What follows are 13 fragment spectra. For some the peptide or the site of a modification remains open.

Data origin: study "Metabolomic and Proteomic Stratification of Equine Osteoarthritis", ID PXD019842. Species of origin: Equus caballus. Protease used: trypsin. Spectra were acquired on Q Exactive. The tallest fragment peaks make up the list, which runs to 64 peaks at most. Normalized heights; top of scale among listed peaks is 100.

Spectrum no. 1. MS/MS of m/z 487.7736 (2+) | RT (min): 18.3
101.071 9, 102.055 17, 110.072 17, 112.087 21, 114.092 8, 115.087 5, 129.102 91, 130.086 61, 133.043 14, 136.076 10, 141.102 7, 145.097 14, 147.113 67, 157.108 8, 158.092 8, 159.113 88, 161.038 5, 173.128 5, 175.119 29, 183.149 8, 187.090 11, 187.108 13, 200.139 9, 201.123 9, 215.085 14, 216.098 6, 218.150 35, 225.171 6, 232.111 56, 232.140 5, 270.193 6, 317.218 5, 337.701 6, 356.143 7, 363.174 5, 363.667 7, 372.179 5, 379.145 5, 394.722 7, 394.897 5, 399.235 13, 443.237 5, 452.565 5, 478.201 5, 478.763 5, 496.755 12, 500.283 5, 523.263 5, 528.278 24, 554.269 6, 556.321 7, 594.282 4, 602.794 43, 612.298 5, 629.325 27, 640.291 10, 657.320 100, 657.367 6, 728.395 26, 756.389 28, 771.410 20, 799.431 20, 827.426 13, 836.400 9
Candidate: RIEEEVAK as its M+1 isotope
Certainty: almost certain
Next best: -
Share of listed intensity explained: 53%
Identified fragments: 147.113 (y1 +K), 218.150 (y2 +A), 317.218 (y3 +V), 270.193 (b2 +RI), 399.235 (b3 +E), 528.278 (b4 +E), 657.320 (b5 +E), 756.389 (b6 +V), 827.426 (b7 +A), 129.102 (y1-H2O), 130.086 (y1-NH3), 200.139 (y2-H2O), 201.123 (y2-NH3), 640.291 (b5-NH3), 500.283 (a4), 629.325 (a5), 728.395 (a6), 799.431 (a7), 372.179 (int IEE), 102.055 (imm(E)), 112.087 (imm(R-NH3))

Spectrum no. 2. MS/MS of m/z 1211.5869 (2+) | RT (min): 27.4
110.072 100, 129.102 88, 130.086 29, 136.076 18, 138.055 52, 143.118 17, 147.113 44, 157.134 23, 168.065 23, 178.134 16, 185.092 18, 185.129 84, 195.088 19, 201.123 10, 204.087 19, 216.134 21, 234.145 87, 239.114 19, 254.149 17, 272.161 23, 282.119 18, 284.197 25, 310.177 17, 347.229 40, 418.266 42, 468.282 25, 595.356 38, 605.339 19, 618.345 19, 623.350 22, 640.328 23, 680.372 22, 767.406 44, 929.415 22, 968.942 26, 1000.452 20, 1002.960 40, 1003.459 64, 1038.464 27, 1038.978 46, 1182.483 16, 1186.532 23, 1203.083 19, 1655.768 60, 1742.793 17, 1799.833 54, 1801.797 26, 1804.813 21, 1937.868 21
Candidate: LAVTTHGSPC(cam)LVWASSDAEALSK with a sodium ion in place of a proton (+21.982 Da); the site is not settled
Certainty: highly likely
Next best: -
Identified fragments: 147.113 (y1 +K), 234.145 (y2 +S), 347.229 (y3 +L), 418.266 (y4 +A), 618.345 (y6 +AE), 929.415 (y9 +SSD(na)), 1000.452 (y10 +A), 1186.532 (y11 +W), 1655.768 (y15), 1742.793 (y16 +S), 1799.833 (y17 +G), 968.942 (y18++ +H), 185.129 (b2 +LA), 284.197 (b3 +V), 623.350 (b6 +TTH), 680.372 (b7 +G), 767.406 (b8 +S), 1804.813 (b17), 1002.960 (b19++ +AE), 1038.464 (b20++ +A), 129.102 (y1-H2O), 130.086 (y1-NH3), 216.134 (y2-H2O), 468.282 (b5-H2O), 605.339 (b6-H2O), 157.134 (a2), 595.356 (a6), 1203.083 (p-NH3++), 185.092 (int SP), 195.088 (int HG), 201.123 (int VT), 239.114 (int TH), 254.149 (int AVT-H2O), 272.161 (int AVT), 282.119 (int HGS), 110.072 (imm(H)), 1003.459 (b19++ M+1)

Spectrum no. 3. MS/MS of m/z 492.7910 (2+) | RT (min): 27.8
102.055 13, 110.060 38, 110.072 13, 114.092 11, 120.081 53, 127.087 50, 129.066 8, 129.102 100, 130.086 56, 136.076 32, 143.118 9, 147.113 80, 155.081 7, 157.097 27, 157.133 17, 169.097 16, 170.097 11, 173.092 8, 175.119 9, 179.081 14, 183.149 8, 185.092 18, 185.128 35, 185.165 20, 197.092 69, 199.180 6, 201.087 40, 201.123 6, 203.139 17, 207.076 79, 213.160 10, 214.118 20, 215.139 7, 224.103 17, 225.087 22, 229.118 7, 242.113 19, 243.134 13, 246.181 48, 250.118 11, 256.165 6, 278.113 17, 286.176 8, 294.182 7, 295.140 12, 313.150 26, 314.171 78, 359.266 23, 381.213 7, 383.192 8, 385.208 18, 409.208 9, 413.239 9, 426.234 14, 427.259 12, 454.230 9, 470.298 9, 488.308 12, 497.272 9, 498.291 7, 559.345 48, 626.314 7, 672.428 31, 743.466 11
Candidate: (+26)-QSALAELVK
Certainty: highly likely
Next best: -
Share of listed intensity explained: 52%
Identified fragments: 147.113 (y1 +K), 246.181 (y2 +V), 359.266 (y3 +L), 488.308 (y4 +E), 559.345 (y5 +A), 672.428 (y6 +L), 743.466 (y7 +A), 155.081 (b1 +(+26)-Q), 242.113 (b2 +S), 313.150 (b3 +A), 426.234 (b4 +L), 497.272 (b5 +A), 626.314 (b6 +E), 129.102 (y1-H2O), 130.086 (y1-NH3), 470.298 (y4-H2O), 224.103 (b2-H2O), 225.087 (b2-NH3), 295.140 (b3-H2O), 409.208 (b4-NH3), 127.087 (a1), 214.118 (a2), 256.165 (int ALA), 314.171 (int LAE), 385.208 (int ALAE), 413.239 (int AELV), 102.055 (imm(E))

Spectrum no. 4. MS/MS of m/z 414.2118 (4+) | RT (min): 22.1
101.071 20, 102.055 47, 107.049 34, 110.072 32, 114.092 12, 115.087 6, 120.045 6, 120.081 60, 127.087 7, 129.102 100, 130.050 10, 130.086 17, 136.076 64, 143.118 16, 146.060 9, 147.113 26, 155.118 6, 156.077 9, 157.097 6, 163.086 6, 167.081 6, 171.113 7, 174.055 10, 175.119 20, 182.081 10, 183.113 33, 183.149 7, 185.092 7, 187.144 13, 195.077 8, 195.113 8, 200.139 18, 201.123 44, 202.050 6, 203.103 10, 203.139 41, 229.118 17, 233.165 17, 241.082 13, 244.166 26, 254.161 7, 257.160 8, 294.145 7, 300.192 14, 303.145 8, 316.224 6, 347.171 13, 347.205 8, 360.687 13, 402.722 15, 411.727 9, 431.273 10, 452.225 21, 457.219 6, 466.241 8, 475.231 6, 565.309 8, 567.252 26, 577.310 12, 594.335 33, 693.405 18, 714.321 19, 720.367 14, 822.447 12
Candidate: KW(diox)QEEVEVYRQK
Certainty: highly likely
Next best: -
Share of listed intensity explained: 38%
Identified fragments: 147.113 (y1 +K), 431.273 (y3 +RQ), 594.335 (y4 +Y), 693.405 (y5 +V), 347.205 (y5++), 822.447 (y6 +E), 411.727 (y6++), 347.171 (b2 +KW(diox)), 475.231 (b3 +Q), 129.102 (y1-H2O), 130.086 (y1-NH3), 257.160 (y2-H2O), 577.310 (y4-NH3), 402.722 (y6-H2O++), 457.219 (b3-H2O), 101.071 (imm(Q)), 102.055 (imm(E)), 136.076 (imm(Y))

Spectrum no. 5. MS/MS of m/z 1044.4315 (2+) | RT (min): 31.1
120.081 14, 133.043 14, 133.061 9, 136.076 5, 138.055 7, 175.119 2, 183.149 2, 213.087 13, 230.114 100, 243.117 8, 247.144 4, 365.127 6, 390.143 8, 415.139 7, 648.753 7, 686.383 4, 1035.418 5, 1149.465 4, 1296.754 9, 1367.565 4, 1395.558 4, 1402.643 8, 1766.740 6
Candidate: C(pyrocam)RDLGSFSENM(ox)VVFGC(cam)PN
Certainty: less likely
Next best: -
Identified fragments: 133.061 (y1 +N), 230.114 (y2 +P), 390.143 (y3 +C(cam)), 415.139 (b3 +C(pyrocam)RD), 1035.418 (b9), 1149.465 (b10 +N), 648.753 (b11++ +M(ox)), 1395.558 (b12 +V), 213.087 (y2-NH3), 1367.565 (a12), 247.144 (int VF), 365.127 (int FGC(cam)), 120.081 (imm(F)), 133.043 (imm(C(cam)))

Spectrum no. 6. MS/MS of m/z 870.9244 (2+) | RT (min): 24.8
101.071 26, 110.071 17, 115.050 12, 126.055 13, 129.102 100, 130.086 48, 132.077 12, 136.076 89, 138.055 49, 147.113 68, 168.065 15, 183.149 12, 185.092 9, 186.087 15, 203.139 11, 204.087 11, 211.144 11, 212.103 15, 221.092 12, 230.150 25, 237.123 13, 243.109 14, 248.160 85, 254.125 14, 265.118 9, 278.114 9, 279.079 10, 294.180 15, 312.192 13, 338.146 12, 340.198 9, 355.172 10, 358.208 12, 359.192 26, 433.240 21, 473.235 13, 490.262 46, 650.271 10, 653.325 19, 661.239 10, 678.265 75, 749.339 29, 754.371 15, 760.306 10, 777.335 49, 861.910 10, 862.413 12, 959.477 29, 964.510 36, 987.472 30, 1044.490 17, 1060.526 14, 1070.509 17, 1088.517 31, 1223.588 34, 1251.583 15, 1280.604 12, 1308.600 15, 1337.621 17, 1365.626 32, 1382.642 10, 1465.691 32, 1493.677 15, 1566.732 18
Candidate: C(pyrocam)YTNRVPLTYGGQTK
Certainty: more likely than not
Next best: -
Identified fragments: 147.113 (y1 +K), 248.160 (y2 +T), 433.240 (y4 +GQ), 490.262 (y5 +G), 653.325 (y6 +Y), 754.371 (y7 +T), 964.510 (y9 +PL), 678.265 (b5), 777.335 (b6 +V), 987.472 (b8 +PL), 1088.517 (b9 +T), 1251.583 (b10 +Y), 1308.600 (b11 +G), 1365.626 (b12 +G), 1493.677 (b13 +Q), 129.102 (y1-H2O), 130.086 (y1-NH3), 230.150 (y2-H2O), 358.208 (y3-H2O), 359.192 (y3-NH3), 473.235 (y5-NH3), 661.239 (b5-NH3), 760.306 (b6-NH3), 1070.509 (b9-H2O), 279.079 (a2), 650.271 (a5), 749.339 (a6), 959.477 (a8), 1060.526 (a9), 1223.588 (a10), 1280.604 (a11), 1337.621 (a12), 1465.691 (a13), 861.910 (p-H2O++), 862.413 (p-NH3++), 115.050 (int GG), 183.149 (int PL-CO), 186.087 (int GQ), 211.144 (int PL), 221.092 (int YG), 237.123 (int YT-CO), 243.109 (int GGQ), 265.118 (int YT), 278.114 (int YGG), 294.180 (int PLT-H2O), 312.192 (int PLT), 101.071 (imm(Q)), 136.076 (imm(Y))

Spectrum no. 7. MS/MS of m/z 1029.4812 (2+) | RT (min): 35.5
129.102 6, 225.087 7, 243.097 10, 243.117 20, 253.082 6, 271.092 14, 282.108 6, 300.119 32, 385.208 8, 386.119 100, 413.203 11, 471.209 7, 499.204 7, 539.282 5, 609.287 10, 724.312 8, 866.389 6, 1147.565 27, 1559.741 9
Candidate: (+26)-EDDLPSDLPALAADFAEDK
Certainty: about even
Next best: -
Identified fragments: 609.287 (y5), 724.312 (y6 +D), 866.389 (y8 +AA), 1147.565 (y11 +PAL), 271.092 (b2 +(+26)-ED), 386.119 (b3 +D), 499.204 (b4 +L), 129.102 (y1-H2O), 253.082 (b2-H2O), 243.097 (a2), 471.209 (a4), 282.108 (int PSD-H2O), 300.119 (int PSD), 413.203 (int DLPS), 539.282 (int PALAAD)

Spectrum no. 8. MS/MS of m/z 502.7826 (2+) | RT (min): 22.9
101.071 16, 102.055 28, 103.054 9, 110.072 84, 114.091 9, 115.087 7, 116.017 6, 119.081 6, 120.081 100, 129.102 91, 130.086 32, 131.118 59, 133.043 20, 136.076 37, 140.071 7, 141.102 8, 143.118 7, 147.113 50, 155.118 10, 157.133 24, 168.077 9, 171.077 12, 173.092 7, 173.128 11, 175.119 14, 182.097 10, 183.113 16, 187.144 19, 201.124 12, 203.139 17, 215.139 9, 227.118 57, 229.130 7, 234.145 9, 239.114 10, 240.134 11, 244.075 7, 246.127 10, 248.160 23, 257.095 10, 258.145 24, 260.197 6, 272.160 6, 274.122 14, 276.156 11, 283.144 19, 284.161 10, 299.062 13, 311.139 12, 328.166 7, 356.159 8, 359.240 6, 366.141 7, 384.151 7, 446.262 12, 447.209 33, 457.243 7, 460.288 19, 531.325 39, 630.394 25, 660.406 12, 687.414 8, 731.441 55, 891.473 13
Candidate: LC(cam)TVATLRA
Certainty: highly likely
Next best: -
Share of listed intensity explained: 17% | Specificity: one end was not made by the enzyme
Identified fragments: 359.240 (y3 +LRA), 460.288 (y4 +T), 531.325 (y5 +A), 630.394 (y6 +V), 731.441 (y7 +T), 891.473 (y8 +C(cam)), 274.122 (b2 +LC(cam)), 229.130 (y2-NH3), 246.127 (a2), 133.043 (imm(C(cam)))

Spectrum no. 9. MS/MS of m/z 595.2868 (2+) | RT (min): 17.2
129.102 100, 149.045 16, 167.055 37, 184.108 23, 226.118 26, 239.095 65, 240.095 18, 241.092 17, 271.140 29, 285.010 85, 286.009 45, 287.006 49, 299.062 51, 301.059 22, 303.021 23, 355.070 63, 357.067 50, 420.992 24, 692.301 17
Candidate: KEHFWSIDQ
Certainty: about even
Next best: -
Identified fragments: nothing assigned

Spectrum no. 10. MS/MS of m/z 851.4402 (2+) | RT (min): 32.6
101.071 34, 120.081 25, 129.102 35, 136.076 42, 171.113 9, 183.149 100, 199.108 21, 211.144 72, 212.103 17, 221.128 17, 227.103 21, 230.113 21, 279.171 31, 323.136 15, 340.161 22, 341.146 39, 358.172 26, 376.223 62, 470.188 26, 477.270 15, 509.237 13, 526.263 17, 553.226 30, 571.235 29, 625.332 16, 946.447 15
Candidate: QTQVSVLPEGGETPLF
Certainty: highly likely
Next best: -
Share of listed intensity explained: 80% | Specificity: one end was not made by the enzyme
Identified fragments: 279.171 (y2 +LF), 376.223 (y3 +P), 477.270 (y4 +T), 946.447 (y9), 230.113 (b2 +QT), 358.172 (b3 +Q), 212.103 (b2-H2O), 340.161 (b3-H2O), 341.146 (b3-NH3), 526.263 (b5-H2O), 625.332 (b6-H2O), 101.071 (a1), 171.113 (int TP-CO), 183.149 (int LP-CO), 199.108 (int TP), 211.144 (int LP), 227.103 (int PE), 470.188 (int PEGGE), 571.235 (int PEGGET), 120.081 (imm(F))

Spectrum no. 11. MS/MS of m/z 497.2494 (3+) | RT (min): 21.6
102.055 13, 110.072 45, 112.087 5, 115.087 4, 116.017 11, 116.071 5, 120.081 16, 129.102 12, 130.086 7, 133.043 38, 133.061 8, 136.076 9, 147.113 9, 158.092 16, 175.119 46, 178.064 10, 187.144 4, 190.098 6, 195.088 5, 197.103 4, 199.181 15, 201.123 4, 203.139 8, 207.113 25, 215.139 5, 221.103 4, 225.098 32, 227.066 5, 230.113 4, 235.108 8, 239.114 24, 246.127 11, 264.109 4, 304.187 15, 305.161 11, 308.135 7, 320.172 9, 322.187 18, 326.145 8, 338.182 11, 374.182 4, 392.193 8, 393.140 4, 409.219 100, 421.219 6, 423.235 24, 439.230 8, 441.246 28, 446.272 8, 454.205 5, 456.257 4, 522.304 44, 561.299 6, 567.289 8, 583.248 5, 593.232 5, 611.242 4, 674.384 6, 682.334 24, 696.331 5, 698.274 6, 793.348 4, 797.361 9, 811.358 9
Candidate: QTHSRHYELYR
Certainty: more likely than not
Next best: -
Identified fragments: 175.119 (y1 +R), 338.182 (y2 +Y), 230.113 (b2 +QT), 454.205 (b4 +HS), 374.182 (b6++ +RH), 158.092 (y1-NH3), 320.172 (y2-H2O), 102.055 (imm(E)), 110.072 (imm(H)), 112.087 (imm(R-NH3)), 136.076 (imm(Y))

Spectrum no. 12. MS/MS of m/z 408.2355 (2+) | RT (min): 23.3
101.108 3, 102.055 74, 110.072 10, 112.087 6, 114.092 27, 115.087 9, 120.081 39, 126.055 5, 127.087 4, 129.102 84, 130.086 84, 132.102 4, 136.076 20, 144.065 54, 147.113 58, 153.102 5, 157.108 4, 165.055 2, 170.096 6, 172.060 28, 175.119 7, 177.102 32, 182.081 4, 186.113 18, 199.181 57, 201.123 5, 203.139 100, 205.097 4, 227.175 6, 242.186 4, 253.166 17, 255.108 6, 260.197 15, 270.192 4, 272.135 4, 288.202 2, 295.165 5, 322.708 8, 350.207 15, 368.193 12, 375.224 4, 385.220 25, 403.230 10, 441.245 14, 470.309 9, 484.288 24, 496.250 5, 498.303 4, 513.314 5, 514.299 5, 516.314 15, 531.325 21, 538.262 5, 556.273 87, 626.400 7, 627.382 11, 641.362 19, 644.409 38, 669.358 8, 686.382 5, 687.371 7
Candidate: KGPSADLK
Certainty: more likely than not
Next best: KNPSEIK [less likely]
The fragments do not clearly separate these candidates.
Identified fragments (top candidate): 147.113 (y1 +K), 260.197 (y2 +L), 375.224 (y3 +D), 687.371 (y7), 441.245 (b5), 556.273 (b6 +D), 669.358 (b7 +L), 129.102 (y1-H2O), 130.086 (y1-NH3), 242.186 (y2-H2O), 538.262 (b6-H2O), 101.108 (a1), 641.362 (a7)

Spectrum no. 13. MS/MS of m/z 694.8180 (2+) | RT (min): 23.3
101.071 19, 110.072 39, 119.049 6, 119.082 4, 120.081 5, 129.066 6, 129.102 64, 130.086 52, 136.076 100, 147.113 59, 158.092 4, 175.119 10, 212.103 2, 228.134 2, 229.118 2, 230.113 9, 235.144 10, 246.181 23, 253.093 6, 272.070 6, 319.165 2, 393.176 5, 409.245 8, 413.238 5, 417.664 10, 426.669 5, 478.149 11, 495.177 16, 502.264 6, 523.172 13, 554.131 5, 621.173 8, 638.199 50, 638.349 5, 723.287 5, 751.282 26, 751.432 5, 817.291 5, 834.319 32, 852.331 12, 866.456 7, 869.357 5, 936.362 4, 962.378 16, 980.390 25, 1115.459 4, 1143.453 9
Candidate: C(cam)Q(-nh3)NHDLTQYVK
Certainty: about even
Next best: C(cam)QN(-nh3)HDLTQYVK [less likely]
Too few site-determining ions to place the modification firmly.
Identified fragments (top candidate): 147.113 (y1 +K), 246.181 (y2 +V), 409.245 (y3 +Y), 638.349 (y5 +TQ), 751.432 (y6 +L), 866.456 (y7 +D), 502.264 (y8++ +H), 272.070 (b2 +C(cam)Q(-nh3)), 523.172 (b4 +NH), 638.199 (b5 +D), 751.282 (b6 +L), 852.331 (b7 +T), 426.669 (b7++), 980.390 (b8 +Q), 1143.453 (b9 +Y), 129.102 (y1-H2O), 130.086 (y1-NH3), 621.173 (b5-NH3), 834.319 (b7-H2O), 417.664 (b7-H2O++), 962.378 (b8-H2O), 495.177 (a4), 723.287 (a6), 1115.459 (a9), 212.103 (int TQ-H2O), 229.118 (int DL), 230.113 (int TQ), 253.093 (int HD), 393.176 (int TQY), 101.071 (imm(Q)), 110.072 (imm(H)), 136.076 (imm(Y))